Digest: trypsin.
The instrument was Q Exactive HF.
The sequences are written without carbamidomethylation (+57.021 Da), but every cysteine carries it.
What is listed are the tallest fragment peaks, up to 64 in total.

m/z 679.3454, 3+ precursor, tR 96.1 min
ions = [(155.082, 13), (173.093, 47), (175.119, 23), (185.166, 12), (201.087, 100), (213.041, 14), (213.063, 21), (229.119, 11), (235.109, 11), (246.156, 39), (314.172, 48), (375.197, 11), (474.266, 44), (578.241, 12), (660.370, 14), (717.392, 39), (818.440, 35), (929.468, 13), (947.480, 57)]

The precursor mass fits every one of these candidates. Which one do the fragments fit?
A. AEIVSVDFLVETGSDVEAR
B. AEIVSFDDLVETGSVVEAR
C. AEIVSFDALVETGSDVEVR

Option B. b and y ions matched to peaks: 6 for A, 10 for B and 3 for C.

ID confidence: 99%
Explained peaks: 173.093: a2+, 175.119: y1+, 201.087: b2+, 229.119: internal DL, 235.109: internal SF, 246.156: y2+, 314.172: b3+, 375.197: y3+, 474.266: y4+, 660.370: y6+, 717.392: y7+, 818.440: y8+, 929.468: y9-H2O+, 947.480: y9+